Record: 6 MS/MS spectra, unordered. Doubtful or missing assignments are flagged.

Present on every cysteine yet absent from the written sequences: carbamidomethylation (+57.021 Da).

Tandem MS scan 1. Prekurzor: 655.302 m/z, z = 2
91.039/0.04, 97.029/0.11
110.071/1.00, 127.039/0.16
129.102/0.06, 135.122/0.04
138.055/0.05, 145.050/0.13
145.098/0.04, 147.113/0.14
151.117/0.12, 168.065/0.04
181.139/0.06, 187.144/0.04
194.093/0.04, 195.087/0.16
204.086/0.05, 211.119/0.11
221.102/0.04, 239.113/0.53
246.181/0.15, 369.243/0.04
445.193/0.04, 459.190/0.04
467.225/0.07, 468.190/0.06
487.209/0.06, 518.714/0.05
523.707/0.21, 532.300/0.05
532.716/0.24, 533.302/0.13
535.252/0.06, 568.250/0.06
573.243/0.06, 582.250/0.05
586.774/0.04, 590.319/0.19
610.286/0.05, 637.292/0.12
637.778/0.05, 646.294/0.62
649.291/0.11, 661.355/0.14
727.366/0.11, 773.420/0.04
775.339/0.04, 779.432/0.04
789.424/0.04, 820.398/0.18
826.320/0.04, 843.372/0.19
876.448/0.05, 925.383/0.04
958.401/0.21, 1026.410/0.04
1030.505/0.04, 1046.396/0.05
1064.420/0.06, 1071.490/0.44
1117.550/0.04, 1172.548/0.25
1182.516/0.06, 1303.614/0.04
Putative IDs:
* HTIN[+0.9840]GHNCEVK: 99%
Molecular formula: C53H84N18O19S | Cleavages seen: 9 of 10 | Residues the ladder does not order: G5-H6
Fragment matches:
91.039/0.04 n/a, 97.029/0.11 n/a
110.071/1.00 Imm-H, 127.039/0.16 n/a
129.102/0.06 y1-H2O, 135.122/0.04 n/a
138.055/0.05 n/a, 145.050/0.13 n/a
145.098/0.04 n/a, 147.113/0.14 y1
151.117/0.12 n/a, 168.065/0.04 n/a
181.139/0.06 n/a, 187.144/0.04 n/a
194.093/0.04 n/a, 195.087/0.16 internal-GH
204.086/0.05 n/a, 211.119/0.11 a2
221.102/0.04 b2-H2O, 239.113/0.53 b2
246.181/0.15 y2, 369.243/0.04 n/a
445.193/0.04 n/a, 459.190/0.04 b8-H2O^2
467.225/0.07 b4, 468.190/0.06 b8^2
487.209/0.06 n/a, 518.714/0.05 n/a
523.707/0.21 b9-H2O^2, 532.300/0.05 n/a
532.716/0.24 b9^2, 533.302/0.13 n/a
535.252/0.06 y4, 568.250/0.06 n/a
573.243/0.06 b10-H2O^2, 582.250/0.05 b10^2
586.774/0.04 y10^2, 590.319/0.19 n/a
610.286/0.05 n/a, 637.292/0.12 n/a
637.778/0.05 n/a, 646.294/0.62 precursor-H2O^2
649.291/0.11 y5, 661.355/0.14 n/a
727.366/0.11 n/a, 773.420/0.04 n/a
775.339/0.04 b7, 779.432/0.04 n/a
789.424/0.04 n/a, 820.398/0.18 n/a
826.320/0.04 n/a, 843.372/0.19 y7
876.448/0.05 n/a, 925.383/0.04 n/a
958.401/0.21 y8, 1026.410/0.04 n/a
1030.505/0.04 n/a, 1046.396/0.05 b9-H2O
1064.420/0.06 b9, 1071.490/0.44 y9
1117.550/0.04 n/a, 1172.548/0.25 y10
1182.516/0.06 n/a, 1303.614/0.04 n/a

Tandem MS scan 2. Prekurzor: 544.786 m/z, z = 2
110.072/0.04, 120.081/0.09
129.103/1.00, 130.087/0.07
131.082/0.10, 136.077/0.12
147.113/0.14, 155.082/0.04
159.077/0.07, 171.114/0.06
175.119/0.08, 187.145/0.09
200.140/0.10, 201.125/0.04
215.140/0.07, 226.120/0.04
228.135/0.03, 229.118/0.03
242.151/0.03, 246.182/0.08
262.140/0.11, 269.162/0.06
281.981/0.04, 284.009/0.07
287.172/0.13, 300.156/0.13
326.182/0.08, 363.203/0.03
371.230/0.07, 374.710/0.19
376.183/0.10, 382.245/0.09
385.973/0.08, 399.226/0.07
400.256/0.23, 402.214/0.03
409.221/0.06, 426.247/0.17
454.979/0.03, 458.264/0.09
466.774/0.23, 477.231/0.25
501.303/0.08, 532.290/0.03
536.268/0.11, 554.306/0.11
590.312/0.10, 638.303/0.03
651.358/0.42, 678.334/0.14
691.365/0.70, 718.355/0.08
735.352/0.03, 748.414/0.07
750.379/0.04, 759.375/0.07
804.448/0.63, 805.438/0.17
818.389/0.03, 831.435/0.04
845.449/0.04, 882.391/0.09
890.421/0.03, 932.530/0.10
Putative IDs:
* [+42.0106]-NKITITNDQ: 60%
Fragment matches:
110.072/0.04 n/a, 120.081/0.09 n/a
129.103/1.00 n/a, 130.087/0.07 n/a
131.082/0.10 n/a, 136.077/0.12 n/a
147.113/0.14 n/a, 155.082/0.04 n/a
159.077/0.07 n/a, 171.114/0.06 n/a
175.119/0.08 n/a, 187.145/0.09 n/a
200.140/0.10 n/a, 201.125/0.04 n/a
215.140/0.07 n/a, 226.120/0.04 n/a
228.135/0.03 n/a, 229.118/0.03 n/a
242.151/0.03 n/a, 246.182/0.08 n/a
262.140/0.11 n/a, 269.162/0.06 n/a
281.981/0.04 n/a, 284.009/0.07 n/a
287.172/0.13 n/a, 300.156/0.13 n/a
326.182/0.08 n/a, 363.203/0.03 n/a
371.230/0.07 n/a, 374.710/0.19 n/a
376.183/0.10 n/a, 382.245/0.09 n/a
385.973/0.08 n/a, 399.226/0.07 n/a
400.256/0.23 n/a, 402.214/0.03 n/a
409.221/0.06 n/a, 426.247/0.17 n/a
454.979/0.03 n/a, 458.264/0.09 n/a
466.774/0.23 n/a, 477.231/0.25 n/a
501.303/0.08 n/a, 532.290/0.03 n/a
536.268/0.11 precursor-NH3^2, 554.306/0.11 n/a
590.312/0.10 n/a, 638.303/0.03 n/a
651.358/0.42 n/a, 678.334/0.14 n/a
691.365/0.70 n/a, 718.355/0.08 n/a
735.352/0.03 n/a, 748.414/0.07 n/a
750.379/0.04 n/a, 759.375/0.07 n/a
804.448/0.63 n/a, 805.438/0.17 n/a
818.389/0.03 n/a, 831.435/0.04 n/a
845.449/0.04 n/a, 882.391/0.09 n/a
890.421/0.03 n/a, 932.530/0.10 n/a

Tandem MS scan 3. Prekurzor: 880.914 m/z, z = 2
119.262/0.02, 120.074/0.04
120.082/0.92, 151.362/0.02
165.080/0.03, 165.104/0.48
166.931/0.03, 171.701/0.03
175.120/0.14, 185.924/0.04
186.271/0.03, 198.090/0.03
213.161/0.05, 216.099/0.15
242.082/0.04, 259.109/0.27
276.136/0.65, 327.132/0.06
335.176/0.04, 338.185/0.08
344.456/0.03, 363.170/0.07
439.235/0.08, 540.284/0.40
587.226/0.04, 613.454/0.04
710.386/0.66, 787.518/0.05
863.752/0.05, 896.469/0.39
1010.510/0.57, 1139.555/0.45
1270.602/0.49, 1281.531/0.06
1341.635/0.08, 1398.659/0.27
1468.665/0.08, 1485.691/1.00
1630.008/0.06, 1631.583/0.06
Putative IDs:
* FQSGAMENWGLTTYR: 99%
Molecular formula: C78H113N21O24S | Cleavages seen: 12 of 14 | Residues the ladder does not order: F1-Q2, G10-L11
Fragment matches:
119.262/0.02 n/a, 120.074/0.04 n/a
120.082/0.92 Imm-F, 151.362/0.02 n/a
165.080/0.03 n/a, 165.104/0.48 n/a
166.931/0.03 n/a, 171.701/0.03 n/a
175.120/0.14 y1, 185.924/0.04 n/a
186.271/0.03 n/a, 198.090/0.03 internal-QS-H2O
213.161/0.05 n/a, 216.099/0.15 internal-QS
242.082/0.04 n/a, 259.109/0.27 b2-NH3
276.136/0.65 b2, 327.132/0.06 n/a
335.176/0.04 a3, 338.185/0.08 y2
344.456/0.03 n/a, 363.170/0.07 b3
439.235/0.08 y3, 540.284/0.40 y4
587.226/0.04 n/a, 613.454/0.04 n/a
710.386/0.66 y6, 787.518/0.05 n/a
863.752/0.05 n/a, 896.469/0.39 y7
1010.510/0.57 y8, 1139.555/0.45 y9
1270.602/0.49 y10, 1281.531/0.06 n/a
1341.635/0.08 y11, 1398.659/0.27 y12
1468.665/0.08 y13-NH3, 1485.691/1.00 y13
1630.008/0.06 n/a, 1631.583/0.06 n/a

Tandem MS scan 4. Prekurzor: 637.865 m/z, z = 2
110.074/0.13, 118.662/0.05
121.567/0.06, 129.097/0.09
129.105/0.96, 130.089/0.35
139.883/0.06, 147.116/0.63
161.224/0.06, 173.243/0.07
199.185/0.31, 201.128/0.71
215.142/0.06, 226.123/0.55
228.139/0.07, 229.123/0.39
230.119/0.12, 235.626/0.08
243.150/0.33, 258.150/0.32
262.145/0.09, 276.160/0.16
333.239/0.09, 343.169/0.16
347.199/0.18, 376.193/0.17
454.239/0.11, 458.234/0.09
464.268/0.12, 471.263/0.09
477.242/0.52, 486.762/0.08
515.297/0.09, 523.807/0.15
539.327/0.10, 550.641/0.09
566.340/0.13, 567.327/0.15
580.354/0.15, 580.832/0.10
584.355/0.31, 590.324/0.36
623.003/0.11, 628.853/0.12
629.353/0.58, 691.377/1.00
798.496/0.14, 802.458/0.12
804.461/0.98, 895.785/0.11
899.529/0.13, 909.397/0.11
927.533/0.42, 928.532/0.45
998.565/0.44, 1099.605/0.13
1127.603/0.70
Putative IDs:
* KVN[+0.9840]KITITNDK: 85%
Molecular formula: C55H99N15O19 | Cleavages seen: 4 of 10 | Residues the ladder does not order: K1-K4, I5-T6, T8-N9, D10-K11
Fragment matches:
110.074/0.13 n/a, 118.662/0.05 n/a
121.567/0.06 n/a, 129.097/0.09 n/a
129.105/0.96 n/a, 130.089/0.35 n/a
139.883/0.06 n/a, 147.116/0.63 n/a
161.224/0.06 n/a, 173.243/0.07 n/a
199.185/0.31 n/a, 201.128/0.71 n/a
215.142/0.06 n/a, 226.123/0.55 n/a
228.139/0.07 n/a, 229.123/0.39 n/a
230.119/0.12 n/a, 235.626/0.08 n/a
243.150/0.33 n/a, 258.150/0.32 n/a
262.145/0.09 y2, 276.160/0.16 n/a
333.239/0.09 n/a, 343.169/0.16 n/a
347.199/0.18 n/a, 376.193/0.17 n/a
454.239/0.11 n/a, 458.234/0.09 n/a
464.268/0.12 n/a, 471.263/0.09 n/a
477.242/0.52 n/a, 486.762/0.08 n/a
515.297/0.09 n/a, 523.807/0.15 n/a
539.327/0.10 n/a, 550.641/0.09 n/a
566.340/0.13 n/a, 567.327/0.15 n/a
580.354/0.15 n/a, 580.832/0.10 n/a
584.355/0.31 n/a, 590.324/0.36 y5
623.003/0.11 n/a, 628.853/0.12 precursor-H2O^2
629.353/0.58 precursor-NH3^2, 691.377/1.00 n/a
798.496/0.14 b7, 802.458/0.12 n/a
804.461/0.98 y7, 895.785/0.11 n/a
899.529/0.13 n/a, 909.397/0.11 n/a
927.533/0.42 n/a, 928.532/0.45 n/a
998.565/0.44 n/a, 1099.605/0.13 n/a
1127.603/0.70 n/a

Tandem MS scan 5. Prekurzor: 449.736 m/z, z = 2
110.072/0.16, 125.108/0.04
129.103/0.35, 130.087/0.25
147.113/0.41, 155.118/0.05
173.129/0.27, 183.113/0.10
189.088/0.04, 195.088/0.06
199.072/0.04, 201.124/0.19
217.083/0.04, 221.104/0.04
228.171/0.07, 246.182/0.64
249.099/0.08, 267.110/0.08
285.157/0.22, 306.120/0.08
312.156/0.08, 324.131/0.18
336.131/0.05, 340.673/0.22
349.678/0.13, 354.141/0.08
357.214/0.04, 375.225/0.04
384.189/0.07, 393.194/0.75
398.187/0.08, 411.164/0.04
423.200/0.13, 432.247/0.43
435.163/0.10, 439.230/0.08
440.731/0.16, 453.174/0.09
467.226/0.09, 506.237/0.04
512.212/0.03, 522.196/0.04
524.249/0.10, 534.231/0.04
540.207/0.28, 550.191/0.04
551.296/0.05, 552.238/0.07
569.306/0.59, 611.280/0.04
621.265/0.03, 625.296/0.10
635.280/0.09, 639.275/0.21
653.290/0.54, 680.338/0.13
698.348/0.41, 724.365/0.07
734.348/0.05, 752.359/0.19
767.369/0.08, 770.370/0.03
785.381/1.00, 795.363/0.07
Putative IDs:
* LSEHGEVK: 99%
Molecular formula: C38H63N11O14 | Cleavages seen: 7 of 7 | Residues the ladder does not order: none
Fragment matches:
110.072/0.16 Imm-H, 125.108/0.04 n/a
129.103/0.35 y1-H2O, 130.087/0.25 y1-NH3
147.113/0.41 y1, 155.118/0.05 n/a
173.129/0.27 a2, 183.113/0.10 b2-H2O
189.088/0.04 internal-SE-CO, 195.088/0.06 internal-HG
199.072/0.04 internal-SE-H2O, 201.124/0.19 b2
217.083/0.04 internal-SE, 221.104/0.04 n/a
228.171/0.07 y2-H2O, 246.182/0.64 y2
249.099/0.08 internal-EH-H2O, 267.110/0.08 internal-EH
285.157/0.22 y5^2, 306.120/0.08 internal-EHG-H2O
312.156/0.08 b3-H2O, 324.131/0.18 internal-EHG
336.131/0.05 internal-SEH-H2O, 340.673/0.22 y6-H2O^2
349.678/0.13 y6^2, 354.141/0.08 internal-SEH
357.214/0.04 y3-H2O, 375.225/0.04 y3
384.189/0.07 y7-H2O^2, 393.194/0.75 y7^2
398.187/0.08 n/a, 411.164/0.04 internal-SEHG
423.200/0.13 internal-HGEV, 432.247/0.43 y4
435.163/0.10 n/a, 439.230/0.08 a4
440.731/0.16 precursor-H2O^2, 453.174/0.09 internal-EHGE
467.226/0.09 b4, 506.237/0.04 b5-H2O
512.212/0.03 n/a, 522.196/0.04 n/a
524.249/0.10 b5, 534.231/0.04 n/a
540.207/0.28 n/a, 550.191/0.04 n/a
551.296/0.05 y5-H2O, 552.238/0.07 n/a
569.306/0.59 y5, 611.280/0.04 n/a
621.265/0.03 n/a, 625.296/0.10 a6
635.280/0.09 b6-H2O, 639.275/0.21 n/a
653.290/0.54 b6, 680.338/0.13 y6-H2O
698.348/0.41 y6, 724.365/0.07 a7
734.348/0.05 b7-H2O, 752.359/0.19 b7
767.369/0.08 y7-H2O, 770.370/0.03 n/a
785.381/1.00 y7, 795.363/0.07 n/a

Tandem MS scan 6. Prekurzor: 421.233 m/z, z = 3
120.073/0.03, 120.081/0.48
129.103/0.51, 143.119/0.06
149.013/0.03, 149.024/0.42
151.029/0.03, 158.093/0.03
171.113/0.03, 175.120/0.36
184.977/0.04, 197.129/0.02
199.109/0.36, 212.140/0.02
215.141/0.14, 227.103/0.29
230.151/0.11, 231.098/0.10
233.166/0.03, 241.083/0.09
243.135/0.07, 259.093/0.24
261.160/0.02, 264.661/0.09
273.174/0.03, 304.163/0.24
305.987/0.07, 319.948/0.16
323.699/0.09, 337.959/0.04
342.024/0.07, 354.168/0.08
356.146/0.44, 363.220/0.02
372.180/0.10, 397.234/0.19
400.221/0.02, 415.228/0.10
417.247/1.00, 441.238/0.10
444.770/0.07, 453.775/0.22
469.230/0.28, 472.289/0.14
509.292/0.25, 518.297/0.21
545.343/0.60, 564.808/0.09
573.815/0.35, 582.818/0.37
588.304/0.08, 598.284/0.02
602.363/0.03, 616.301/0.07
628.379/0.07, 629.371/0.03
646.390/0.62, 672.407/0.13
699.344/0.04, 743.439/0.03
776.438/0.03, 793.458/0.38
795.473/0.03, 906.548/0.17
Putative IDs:
* PEELFTKLER: 99%
Molecular formula: C57H92N14O18 | Cleavages seen: 9 of 9 | Residues the ladder does not order: none
Fragment matches:
120.073/0.03 n/a, 120.081/0.48 Imm-F
129.103/0.51 n/a, 143.119/0.06 n/a
149.013/0.03 n/a, 149.024/0.42 n/a
151.029/0.03 n/a, 158.093/0.03 y1-NH3
171.113/0.03 n/a, 175.120/0.36 y1
184.977/0.04 n/a, 197.129/0.02 n/a
199.109/0.36 a2, 212.140/0.02 internal-TK-H2O
215.141/0.14 internal-EL-CO, 227.103/0.29 b2
230.151/0.11 internal-TK, 231.098/0.10 internal-EE-CO
233.166/0.03 internal-LF-CO, 241.083/0.09 internal-EE-H2O
243.135/0.07 internal-EL, 259.093/0.24 internal-EE
261.160/0.02 internal-LF, 264.661/0.09 y4-NH3^2
273.174/0.03 y4^2, 304.163/0.24 y2
305.987/0.07 n/a, 319.948/0.16 n/a
323.699/0.09 y5^2, 337.959/0.04 n/a
342.024/0.07 n/a, 354.168/0.08 internal-EEL-H2O
356.146/0.44 b3, 363.220/0.02 n/a
372.180/0.10 internal-EEL, 397.234/0.19 y6^2
400.221/0.02 y3-NH3, 415.228/0.10 precursor-H2O^3
417.247/1.00 y3, 441.238/0.10 a4
444.770/0.07 y7-H2O^2, 453.775/0.22 y7^2
469.230/0.28 b4, 472.289/0.14 n/a
509.292/0.25 y8-H2O^2, 518.297/0.21 y8^2
545.343/0.60 y4, 564.808/0.09 n/a
573.815/0.35 y9-H2O^2, 582.818/0.37 y9^2
588.304/0.08 a5, 598.284/0.02 b5-H2O
602.363/0.03 n/a, 616.301/0.07 b5
628.379/0.07 y5-H2O, 629.371/0.03 n/a
646.390/0.62 y5, 672.407/0.13 n/a
699.344/0.04 n/a, 743.439/0.03 n/a
776.438/0.03 y6-NH3, 793.458/0.38 y6
795.473/0.03 n/a, 906.548/0.17 y7

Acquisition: Biological source: Homo sapiens. Spectra were acquired by HCD fragmentation.